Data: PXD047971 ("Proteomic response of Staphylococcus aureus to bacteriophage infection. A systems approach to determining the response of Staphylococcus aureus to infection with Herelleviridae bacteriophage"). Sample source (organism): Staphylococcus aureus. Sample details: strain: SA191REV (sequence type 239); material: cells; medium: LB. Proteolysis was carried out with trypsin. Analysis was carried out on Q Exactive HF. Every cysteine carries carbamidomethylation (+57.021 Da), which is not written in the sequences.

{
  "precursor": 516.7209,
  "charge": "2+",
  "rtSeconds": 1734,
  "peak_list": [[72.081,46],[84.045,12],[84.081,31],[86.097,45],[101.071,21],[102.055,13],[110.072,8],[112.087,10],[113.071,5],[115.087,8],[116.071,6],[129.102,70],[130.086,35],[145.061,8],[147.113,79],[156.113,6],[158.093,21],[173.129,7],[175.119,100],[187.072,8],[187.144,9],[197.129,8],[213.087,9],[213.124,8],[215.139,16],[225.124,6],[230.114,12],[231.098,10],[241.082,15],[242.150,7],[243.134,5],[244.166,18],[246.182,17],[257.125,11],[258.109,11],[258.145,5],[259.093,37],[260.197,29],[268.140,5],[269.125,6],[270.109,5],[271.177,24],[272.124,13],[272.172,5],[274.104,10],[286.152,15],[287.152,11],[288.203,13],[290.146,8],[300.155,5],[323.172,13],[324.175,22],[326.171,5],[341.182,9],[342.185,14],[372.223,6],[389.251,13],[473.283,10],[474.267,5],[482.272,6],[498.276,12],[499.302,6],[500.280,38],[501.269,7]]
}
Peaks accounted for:
m/z 84.045: imm E-H2O
m/z 86.097: imm L/I
m/z 102.055: a(1)
m/z 110.072: imm H
m/z 112.087: imm R-NH3
m/z 158.093: y(1)-NH3
m/z 175.119: y(1)
m/z 187.072: b(2)
m/z 271.177: y(2)-NH3
m/z 288.203: y(2)
Peptide matches:
1) EGCM[Oxidation]NHLR, probability 0.90
Mass error: -0.4 ppm | Matched intensity: 24% | From protein: Probable malate:quinone oxidoreductase 2 (mqo2, P65424) | Residues: 371-378 | Neutral mass: 1031.427 Da | Order taken from the database: E1-G2, C3-H6